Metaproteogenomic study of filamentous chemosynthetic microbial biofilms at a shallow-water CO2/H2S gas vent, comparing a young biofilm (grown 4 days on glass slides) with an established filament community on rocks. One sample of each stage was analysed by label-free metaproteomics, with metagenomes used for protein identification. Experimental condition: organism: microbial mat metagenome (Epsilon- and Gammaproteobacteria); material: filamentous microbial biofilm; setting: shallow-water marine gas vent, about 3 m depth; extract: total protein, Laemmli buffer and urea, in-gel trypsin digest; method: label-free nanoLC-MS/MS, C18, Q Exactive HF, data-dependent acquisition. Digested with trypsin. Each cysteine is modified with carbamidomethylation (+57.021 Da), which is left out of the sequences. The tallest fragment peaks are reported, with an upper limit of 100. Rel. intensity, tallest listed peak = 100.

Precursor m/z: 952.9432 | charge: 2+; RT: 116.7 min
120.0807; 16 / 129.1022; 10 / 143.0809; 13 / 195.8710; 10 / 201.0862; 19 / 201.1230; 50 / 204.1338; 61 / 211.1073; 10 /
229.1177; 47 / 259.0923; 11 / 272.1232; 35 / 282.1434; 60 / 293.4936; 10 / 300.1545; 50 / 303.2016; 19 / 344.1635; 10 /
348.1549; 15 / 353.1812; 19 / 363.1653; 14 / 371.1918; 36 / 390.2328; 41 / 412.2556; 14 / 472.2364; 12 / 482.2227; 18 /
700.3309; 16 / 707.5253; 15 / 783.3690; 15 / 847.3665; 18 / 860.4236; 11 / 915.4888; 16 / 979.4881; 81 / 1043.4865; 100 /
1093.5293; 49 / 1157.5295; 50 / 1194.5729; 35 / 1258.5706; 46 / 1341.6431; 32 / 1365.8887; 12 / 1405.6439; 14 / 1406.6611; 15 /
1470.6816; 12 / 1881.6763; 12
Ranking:
1) EVAAEFSNPIM[Oxidation]M[Oxidation]YSVGK	0.99
Molecular formula: C83H129N19O28S2
Calculated monoisotopic mass: 1903.8696 Da
Cleavages seen: 10 of 16
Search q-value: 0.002
Peak assignments: 204.1338 y_2+; 282.1434 b_3-H2O+; 300.1545 b_3+; 201.1230 a_2+; 229.1177 b_2+; 1258.5706 y_11+; 390.2328 y_4+; 371.1918 b_4+; 1194.5729 y_11-CH4SO+; 272.1232 int AAE; 1341.6431 y_12-CH4SO+; 201.0862 int AE; 353.1812 b_4-H2O+; 303.2016 y_3+; 847.3665 y_7+; 482.2227 b_5-H2O+; 120.0807 F immonium; 700.3309 y_6+; 348.1549 int AEF; 783.3690 y_7-CH4SO+; 1405.6439 y_12+; 143.0809 int AA; 1470.6816 y_13-CH4SO+; 129.1022 y_1-H2O+; 211.1073 b_2-H2O+